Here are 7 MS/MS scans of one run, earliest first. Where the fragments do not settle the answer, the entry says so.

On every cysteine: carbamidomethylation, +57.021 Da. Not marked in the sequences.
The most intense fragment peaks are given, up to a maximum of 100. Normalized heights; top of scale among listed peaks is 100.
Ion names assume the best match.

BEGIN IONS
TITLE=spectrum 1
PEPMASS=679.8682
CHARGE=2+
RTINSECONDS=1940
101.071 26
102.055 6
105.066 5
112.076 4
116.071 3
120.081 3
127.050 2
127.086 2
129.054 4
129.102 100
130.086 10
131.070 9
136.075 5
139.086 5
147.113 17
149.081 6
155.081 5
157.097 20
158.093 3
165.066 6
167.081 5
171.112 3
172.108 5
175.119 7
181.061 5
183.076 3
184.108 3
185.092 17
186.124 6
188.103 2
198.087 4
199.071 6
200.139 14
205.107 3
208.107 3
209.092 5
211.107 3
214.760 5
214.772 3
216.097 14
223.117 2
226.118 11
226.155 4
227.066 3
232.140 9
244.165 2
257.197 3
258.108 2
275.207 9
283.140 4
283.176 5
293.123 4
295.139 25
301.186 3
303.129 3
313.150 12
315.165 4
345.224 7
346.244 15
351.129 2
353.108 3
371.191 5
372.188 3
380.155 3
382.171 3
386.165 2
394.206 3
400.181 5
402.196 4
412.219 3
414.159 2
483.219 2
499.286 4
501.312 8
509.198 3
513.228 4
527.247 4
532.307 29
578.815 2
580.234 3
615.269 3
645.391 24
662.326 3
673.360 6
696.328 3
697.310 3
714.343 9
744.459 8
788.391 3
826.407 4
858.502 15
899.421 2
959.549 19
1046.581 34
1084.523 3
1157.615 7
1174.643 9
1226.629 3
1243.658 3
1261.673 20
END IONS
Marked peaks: 147.113 y1; 275.207 y2; 346.244 y3; 532.307 y5; 645.391 y6; 744.459 y7; 858.502 y8; 959.549 y9; 1046.581 y10; 1174.643 y11; 1261.673 y12; 185.092 b2; 313.150 b3; 400.181 b4; 615.269 b6; 714.343 b7; 1084.523 b11; 129.102 y1-H2O; 130.086 y1-NH3; 257.197 y2-H2O; 1157.615 y11-NH3; 578.815 y11-H2O²⁺; 1243.658 y12-H2O; 167.081 b2-H2O; 295.139 b3-H2O; 382.171 b4-H2O; 483.219 b5-H2O; 696.328 b7-H2O; 697.310 b7-NH3; 157.097 a2; 372.188 a4; 171.112 LG internal; 188.103 SQ-CO internal; 198.087 SQ-H2O internal; 200.139 AK internal; 216.097 SQ internal; 258.108 GEA internal; 303.129 SQS internal; 315.165 TNV internal; 371.191 LGEA internal; 402.196 STNV internal; 101.071 immonium Q; 102.055 immonium E
Top candidate: PSQSTNVLGEAKK
Match confidence: 0.99
Also possible: none close
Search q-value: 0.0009

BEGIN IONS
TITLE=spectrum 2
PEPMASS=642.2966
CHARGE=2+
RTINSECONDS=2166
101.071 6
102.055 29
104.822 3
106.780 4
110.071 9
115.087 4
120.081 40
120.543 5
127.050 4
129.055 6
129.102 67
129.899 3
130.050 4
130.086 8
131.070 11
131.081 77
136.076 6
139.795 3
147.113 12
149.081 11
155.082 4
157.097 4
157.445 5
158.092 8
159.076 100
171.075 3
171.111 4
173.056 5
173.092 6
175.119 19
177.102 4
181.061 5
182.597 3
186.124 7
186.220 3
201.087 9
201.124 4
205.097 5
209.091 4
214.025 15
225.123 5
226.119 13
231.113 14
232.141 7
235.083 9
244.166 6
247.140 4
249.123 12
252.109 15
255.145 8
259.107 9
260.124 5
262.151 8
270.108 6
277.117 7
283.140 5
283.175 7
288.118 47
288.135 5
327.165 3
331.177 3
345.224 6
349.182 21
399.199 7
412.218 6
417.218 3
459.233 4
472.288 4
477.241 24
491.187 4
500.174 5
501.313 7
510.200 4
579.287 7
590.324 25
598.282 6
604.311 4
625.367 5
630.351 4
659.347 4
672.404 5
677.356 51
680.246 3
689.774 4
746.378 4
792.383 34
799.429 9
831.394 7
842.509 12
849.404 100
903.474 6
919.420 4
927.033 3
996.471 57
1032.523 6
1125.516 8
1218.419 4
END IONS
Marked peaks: 175.119 y1; 262.151 y2; 349.182 y3; 477.241 y4; 590.324 y5; 677.356 y6; 792.383 y7; 849.404 y8; 996.471 y9; 1125.516 y10; 159.076 b2; 288.118 b3; 158.092 y1-NH3; 459.233 y4-H2O; 659.347 y6-H2O; 831.394 y8-H2O; 270.108 b3-H2O; 131.081 a2; 260.124 a3; 173.056 GN[Deamidated] internal; 173.092 AE-CO internal; 177.102 FG-CO internal; 201.087 AE internal; 201.124 SL internal; 205.097 FG internal; 249.123 EF-CO internal; 259.107 EF-H2O internal; 277.117 EF internal; 101.071 immonium Q; 102.055 immonium E; 120.081 immonium F
Top candidate: SAEFGN[Deamidated]SLQSSR
Match confidence: 0.99
Also possible: none close
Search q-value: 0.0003

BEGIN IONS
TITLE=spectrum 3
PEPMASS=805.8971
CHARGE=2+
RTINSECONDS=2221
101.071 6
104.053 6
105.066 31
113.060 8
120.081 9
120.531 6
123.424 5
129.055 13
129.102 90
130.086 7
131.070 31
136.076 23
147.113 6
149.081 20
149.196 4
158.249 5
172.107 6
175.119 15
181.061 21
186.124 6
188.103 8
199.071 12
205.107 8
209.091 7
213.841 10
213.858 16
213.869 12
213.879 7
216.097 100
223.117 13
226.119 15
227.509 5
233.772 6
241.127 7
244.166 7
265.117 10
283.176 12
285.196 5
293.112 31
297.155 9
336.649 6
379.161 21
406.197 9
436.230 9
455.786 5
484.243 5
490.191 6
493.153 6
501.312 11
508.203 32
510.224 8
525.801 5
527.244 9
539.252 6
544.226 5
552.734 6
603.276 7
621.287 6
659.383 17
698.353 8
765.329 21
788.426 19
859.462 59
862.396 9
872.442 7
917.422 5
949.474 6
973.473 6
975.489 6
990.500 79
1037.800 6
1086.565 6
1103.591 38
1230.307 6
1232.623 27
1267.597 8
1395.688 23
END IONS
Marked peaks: 147.113 y1; 659.383 y4; 788.426 y5; 859.462 y6; 990.500 y7; 1103.591 y8; 1232.623 y9; 1395.688 y10; 698.353 y10²⁺; 216.097 b2; 379.161 b3; 508.203 b4; 621.287 b5; 129.102 y1-H2O; 130.086 y1-NH3; 973.473 y7-NH3; 1086.565 y8-NH3; 199.071 b2-NH3; 490.191 b4-H2O; 603.276 b5-H2O; 188.103 a2; 265.117 YE-CO internal; 293.112 YE internal; 406.197 YEI internal; 101.071 immonium Q; 104.053 immonium M; 136.076 immonium Y
Top candidate: SQYEIMAEK[Glutaryl]NRK
Match confidence: 0.90
Also possible: none close
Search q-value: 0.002

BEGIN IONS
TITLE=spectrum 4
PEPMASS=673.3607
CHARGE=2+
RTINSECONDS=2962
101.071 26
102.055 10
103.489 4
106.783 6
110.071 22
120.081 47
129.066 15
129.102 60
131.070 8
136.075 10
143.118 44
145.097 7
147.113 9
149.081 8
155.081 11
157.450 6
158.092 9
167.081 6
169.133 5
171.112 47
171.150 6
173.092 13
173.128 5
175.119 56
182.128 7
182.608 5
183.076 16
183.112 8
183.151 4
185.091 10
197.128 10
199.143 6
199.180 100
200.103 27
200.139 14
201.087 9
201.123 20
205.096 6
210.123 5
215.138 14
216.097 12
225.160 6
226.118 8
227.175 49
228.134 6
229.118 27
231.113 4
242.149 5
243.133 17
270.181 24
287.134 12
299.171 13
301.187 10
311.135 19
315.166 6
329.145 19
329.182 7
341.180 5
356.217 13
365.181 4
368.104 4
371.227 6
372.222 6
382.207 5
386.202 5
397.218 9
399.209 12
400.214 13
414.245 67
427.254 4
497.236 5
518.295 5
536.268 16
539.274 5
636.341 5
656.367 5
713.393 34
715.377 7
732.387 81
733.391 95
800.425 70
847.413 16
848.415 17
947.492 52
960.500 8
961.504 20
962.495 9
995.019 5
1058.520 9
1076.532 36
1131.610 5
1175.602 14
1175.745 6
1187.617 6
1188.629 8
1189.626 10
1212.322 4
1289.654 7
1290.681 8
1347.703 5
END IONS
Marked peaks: 175.119 y1; 414.245 y4; 656.367 y5; 713.393 y6; 800.425 y7; 947.492 y8; 1076.532 y9; 1175.602 y10; 171.112 b2; 270.181 b3; 158.092 y1-NH3; 397.218 y4-NH3; 1058.520 y9-H2O; 143.118 a2; 102.055 immonium E; 120.081 immonium F
Top candidate: GIVEFSGK[Glutaryl]PAAR
Match confidence: 0.90
Also possible: none close
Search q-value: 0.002

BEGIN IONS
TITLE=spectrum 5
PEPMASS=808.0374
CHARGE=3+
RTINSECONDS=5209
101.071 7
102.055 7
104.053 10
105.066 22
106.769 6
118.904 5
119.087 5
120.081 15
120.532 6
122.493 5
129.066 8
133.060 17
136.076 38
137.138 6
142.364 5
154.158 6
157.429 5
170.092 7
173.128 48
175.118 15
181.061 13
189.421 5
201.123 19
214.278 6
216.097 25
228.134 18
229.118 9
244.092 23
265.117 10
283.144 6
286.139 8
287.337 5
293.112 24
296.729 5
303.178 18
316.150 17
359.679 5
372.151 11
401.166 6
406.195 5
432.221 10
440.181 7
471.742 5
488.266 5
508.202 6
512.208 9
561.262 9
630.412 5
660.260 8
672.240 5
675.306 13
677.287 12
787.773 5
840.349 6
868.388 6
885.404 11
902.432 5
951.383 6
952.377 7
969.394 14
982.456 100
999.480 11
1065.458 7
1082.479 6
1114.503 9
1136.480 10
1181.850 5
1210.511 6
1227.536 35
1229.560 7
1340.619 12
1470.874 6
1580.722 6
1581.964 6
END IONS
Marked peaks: nothing assigned
Top candidate: no reliable match

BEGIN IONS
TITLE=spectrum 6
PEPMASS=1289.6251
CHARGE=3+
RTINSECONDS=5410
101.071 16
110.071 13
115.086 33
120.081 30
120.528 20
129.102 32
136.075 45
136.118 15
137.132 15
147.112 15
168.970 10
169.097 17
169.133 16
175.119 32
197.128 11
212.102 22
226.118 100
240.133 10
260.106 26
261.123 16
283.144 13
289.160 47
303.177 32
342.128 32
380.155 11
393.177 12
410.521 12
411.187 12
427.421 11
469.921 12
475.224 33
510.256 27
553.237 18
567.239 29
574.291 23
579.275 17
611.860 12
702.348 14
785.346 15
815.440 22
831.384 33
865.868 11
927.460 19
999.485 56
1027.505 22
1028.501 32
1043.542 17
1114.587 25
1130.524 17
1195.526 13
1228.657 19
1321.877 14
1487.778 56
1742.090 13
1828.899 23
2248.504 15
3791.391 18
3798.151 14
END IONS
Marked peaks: 175.119 y1; 289.160 y2; 475.224 y4; 574.291 y5; 702.348 y6; 815.440 y7; 1043.542 y9; 1114.587 y10; 1487.778 y13; 1828.899 y16; 1027.505 y18²⁺; 260.106 b2; 785.346 b7; 1195.526 b11; 342.128 DEP internal; 411.187 PPSE internal; 510.256 PPSEV internal; 567.239 PQPED internal; 579.275 PAPPSE internal; 101.071 immonium Q; 136.075 immonium Y
Top candidate: MQIDEPAPPSEVSAYPVPQPEDPYIADLLQVADNR isolated at M+2
Match confidence: 0.90
Also possible: none close
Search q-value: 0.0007

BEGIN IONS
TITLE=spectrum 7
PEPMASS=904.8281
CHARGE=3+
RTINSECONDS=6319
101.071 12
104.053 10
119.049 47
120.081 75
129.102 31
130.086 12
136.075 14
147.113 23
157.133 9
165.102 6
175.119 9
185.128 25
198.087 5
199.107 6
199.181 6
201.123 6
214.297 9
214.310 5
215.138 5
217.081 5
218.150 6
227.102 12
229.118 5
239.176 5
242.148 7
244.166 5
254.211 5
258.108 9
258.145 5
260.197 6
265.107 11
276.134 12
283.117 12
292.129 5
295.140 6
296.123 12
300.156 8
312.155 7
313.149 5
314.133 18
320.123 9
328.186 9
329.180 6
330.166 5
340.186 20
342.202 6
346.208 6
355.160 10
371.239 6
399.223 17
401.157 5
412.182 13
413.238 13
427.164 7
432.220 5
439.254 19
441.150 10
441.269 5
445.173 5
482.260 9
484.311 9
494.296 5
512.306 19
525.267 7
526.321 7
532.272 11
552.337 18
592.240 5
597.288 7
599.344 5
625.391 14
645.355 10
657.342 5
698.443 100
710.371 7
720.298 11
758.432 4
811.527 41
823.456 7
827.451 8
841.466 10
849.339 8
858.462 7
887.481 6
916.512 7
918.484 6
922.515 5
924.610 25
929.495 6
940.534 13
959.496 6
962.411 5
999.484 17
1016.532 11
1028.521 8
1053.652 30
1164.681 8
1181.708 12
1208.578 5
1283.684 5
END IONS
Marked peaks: 147.113 y1; 260.197 y2; 698.443 y5; 811.527 y6; 924.610 y7; 1053.652 y8; 1181.708 y9; 185.128 b2; 399.223 b4; 512.306 b5; 625.391 b6; 841.466 b8; 940.534 b9; 1283.684 b22²⁺; 129.102 y1-H2O; 130.086 y1-NH3; 1164.681 y9-NH3; 494.296 b5-H2O; 823.456 b8-H2O; 922.515 b9-H2O; 157.133 a2; 484.311 a5; 199.107 PE-CO internal; 201.123 LS internal; 217.081 SE internal; 227.102 PE internal; 229.118 DI internal; 258.108 QE internal; 276.134 FQ internal; 296.123 PES-H2O internal; 312.155 LSE-H2O internal; 314.133 PES internal; 328.186 LVD internal; 330.166 LSE internal; 340.186 PK[Glutaryl] internal; 342.202 K[Glutaryl]V internal; 439.254 PK[Glutaryl]V internal; 441.269 LVDI internal; 445.173 PESM internal; 552.337 LPK[Glutaryl]V internal; 592.240 PESMF internal; 720.298 PESMFQ internal; 101.071 immonium Q; 104.053 immonium M; 120.081 immonium F
Top candidate: ALVDILSEVPESMFQEILPK[Glutaryl]VLK
Match confidence: 0.90
Also possible: none close
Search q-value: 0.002

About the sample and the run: The analysed material came from Mus musculus. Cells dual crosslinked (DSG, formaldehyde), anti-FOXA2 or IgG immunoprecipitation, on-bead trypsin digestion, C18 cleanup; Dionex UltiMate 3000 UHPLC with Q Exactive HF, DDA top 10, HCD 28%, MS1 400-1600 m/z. Recorded for this sample: strain: Fh1-/- clone 1 cell line; material: cells; genotype: Fh1 knockout; time: 48 hours culture; extract: RIME immunoprecipitation, on-bead tryptic digest. The proteins had been digested by trypsin. Recorded with HCD fragmentation (instrument: Q Exactive HF).